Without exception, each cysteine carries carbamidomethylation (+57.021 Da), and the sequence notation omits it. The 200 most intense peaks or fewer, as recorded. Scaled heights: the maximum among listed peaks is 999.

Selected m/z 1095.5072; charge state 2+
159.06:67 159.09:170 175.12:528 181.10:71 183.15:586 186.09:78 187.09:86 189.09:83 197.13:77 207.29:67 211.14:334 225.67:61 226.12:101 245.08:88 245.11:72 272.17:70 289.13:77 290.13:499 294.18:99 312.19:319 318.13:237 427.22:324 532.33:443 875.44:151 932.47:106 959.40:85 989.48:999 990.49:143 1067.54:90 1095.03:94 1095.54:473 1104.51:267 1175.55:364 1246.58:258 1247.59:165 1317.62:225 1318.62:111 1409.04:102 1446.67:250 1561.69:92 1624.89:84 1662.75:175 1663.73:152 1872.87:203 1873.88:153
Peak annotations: 175.12 is y1; 532.33 is y4; 875.44 is y9; 932.47 is y10; 989.48 is y11; 1104.51 is y12; 1175.55 is y13; 1246.58 is y14; 1317.62 is y15; 1446.67 is y16; 1561.69 is y17; 1662.75 is y18; 1872.87 is y20; 318.13 is b2; 289.13 is y2-NH3; 290.13 is a2; 183.15 is int(PL-CO); 211.14 is int(PL); 245.08 is int(DE); 294.18 is int(PLT-H2O); 312.19 is int(PLT); 427.22 is int(PLTD); 159.09 is imm(W); 990.49 is y11+i; 1247.59 is y14+i; 1318.62 is y15+i; 1873.88 is y20+i
Putative peptide: MWPLTDEAAADGGGGGGDLLMR
Probability correct: 0.99
Next best: none in contention
Mods: none; Molecular formula: C92H144N26O32S2; Mass error: +5.3 ppm; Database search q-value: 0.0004; Stretches of unproven order: M1-W2, P3-L4, G14-D18, L19-M21

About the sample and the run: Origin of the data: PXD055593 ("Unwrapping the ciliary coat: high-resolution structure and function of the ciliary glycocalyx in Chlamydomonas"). Origin (species): Chlamydomonas reinhardtii. The digest was prepared with trypsin. Fragmentation: HCD; instrument: Q Exactive HF.